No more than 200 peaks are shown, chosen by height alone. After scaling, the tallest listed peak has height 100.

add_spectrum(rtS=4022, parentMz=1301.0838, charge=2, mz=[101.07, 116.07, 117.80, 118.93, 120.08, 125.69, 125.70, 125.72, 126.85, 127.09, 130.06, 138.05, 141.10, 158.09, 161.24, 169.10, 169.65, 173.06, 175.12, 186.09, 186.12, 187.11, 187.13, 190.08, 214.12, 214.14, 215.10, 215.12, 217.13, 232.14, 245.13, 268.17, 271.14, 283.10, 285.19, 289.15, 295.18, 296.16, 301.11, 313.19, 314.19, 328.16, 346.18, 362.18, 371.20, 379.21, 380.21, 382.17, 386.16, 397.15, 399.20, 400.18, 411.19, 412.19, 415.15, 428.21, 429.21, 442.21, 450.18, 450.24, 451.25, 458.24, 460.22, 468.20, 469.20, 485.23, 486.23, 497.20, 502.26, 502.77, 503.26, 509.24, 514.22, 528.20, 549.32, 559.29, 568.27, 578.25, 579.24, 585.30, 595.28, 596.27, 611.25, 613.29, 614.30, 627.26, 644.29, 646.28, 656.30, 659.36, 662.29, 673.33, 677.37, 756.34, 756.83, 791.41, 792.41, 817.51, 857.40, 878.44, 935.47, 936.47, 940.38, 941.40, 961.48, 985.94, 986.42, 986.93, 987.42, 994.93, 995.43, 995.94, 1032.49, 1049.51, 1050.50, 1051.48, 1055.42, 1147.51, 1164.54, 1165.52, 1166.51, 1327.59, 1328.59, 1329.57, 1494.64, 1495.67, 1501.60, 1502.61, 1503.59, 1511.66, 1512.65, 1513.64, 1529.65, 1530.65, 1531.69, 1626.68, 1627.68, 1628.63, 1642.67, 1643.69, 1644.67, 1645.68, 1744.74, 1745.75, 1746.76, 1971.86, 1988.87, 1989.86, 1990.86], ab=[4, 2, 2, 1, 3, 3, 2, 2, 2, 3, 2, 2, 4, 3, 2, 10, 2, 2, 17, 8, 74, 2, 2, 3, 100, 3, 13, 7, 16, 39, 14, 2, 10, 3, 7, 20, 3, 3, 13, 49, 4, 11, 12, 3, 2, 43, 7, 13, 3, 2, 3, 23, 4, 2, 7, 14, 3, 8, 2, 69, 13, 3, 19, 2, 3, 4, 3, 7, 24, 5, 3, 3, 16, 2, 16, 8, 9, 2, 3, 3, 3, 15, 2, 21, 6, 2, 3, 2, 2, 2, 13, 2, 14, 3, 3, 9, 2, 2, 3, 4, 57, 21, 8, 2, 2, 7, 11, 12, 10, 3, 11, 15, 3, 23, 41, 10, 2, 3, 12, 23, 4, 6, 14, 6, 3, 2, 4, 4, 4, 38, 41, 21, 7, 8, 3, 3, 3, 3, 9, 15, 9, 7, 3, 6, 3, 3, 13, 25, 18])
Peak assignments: 175.12 y1 | 232.14 y2 | 379.21 y3 | 450.24 y4 | 549.32 y5 | 677.37 y6 | 791.41 y7 | 878.44 y8 | 935.47 y9 | 1049.51 y10 | 1164.54 y11 | 1327.59 y12 | 1529.65 y13 | 1643.69 y14 | 1744.74 y15 | 1988.87 y17 | 994.93 y17²⁺ | 214.12 b2 | 313.19 b3 | 428.21 b4 | 485.23 b5 | 613.29 b6 | 857.40 b8 | 158.09 y1-NH3 | 362.18 y3-NH3 | 1032.49 y10-NH3 | 1147.51 y11-NH3 | 1511.66 y13-H2O | 1512.65 y13-NH3 | 756.34 y13-H2O²⁺ | 1626.68 y14-NH3 | 1971.86 y17-NH3 | 985.94 y17-H2O²⁺ | 986.42 y17-NH3²⁺ | 295.18 b3-H2O | 296.16 b3-NH3 | 411.19 b4-NH3 | 468.20 b5-NH3 | 595.28 b6-H2O | 596.27 b6-NH3 | 186.12 a2 | 285.19 a3 | 585.30 a6 | 173.06 int. DG | 186.09 int. GQ | 187.11 int. VD-CO | 215.10 int. VD | 217.13 int. PF-CO | 245.13 int. PF | 301.11 int. DGQ | 328.16 int. PFT-H2O | 346.18 int. PFT | 400.18 int. VDGQ | 460.22 int. PFTN | 662.29 int. PFTNW[+15.9949] | 101.07 immonium Q | 120.08 immonium F | 187.13 a2+i | 215.12 b2+i | 314.19 b3+i | 380.21 y3+i | 451.25 y4+i | 614.30 b6+i | 792.41 y7+i | 936.47 y9+i | 986.93 y17-NH3²⁺+i | 987.42 y17-NH3²⁺+2i | 1530.65 y13+i | 1627.68 y14-NH3+i | 1745.75 y15+i | 1746.76 y15+2i
Match: NVVDGQPFTNW[+15.9949]YDNGSNQVAFGR - 90%
PTMs: oxidation on W11
Molecular formula: C114H161N33O38

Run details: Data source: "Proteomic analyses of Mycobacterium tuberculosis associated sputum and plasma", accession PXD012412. Species in the dataset: Mycobacterium tuberculosis and Homo sapiens. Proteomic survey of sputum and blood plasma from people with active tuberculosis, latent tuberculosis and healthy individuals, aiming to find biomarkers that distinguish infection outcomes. Conditions of this sample: extract: FASP tryptic digest. The digest was prepared with trypsin. Run on Q Exactive, fragmented with HCD.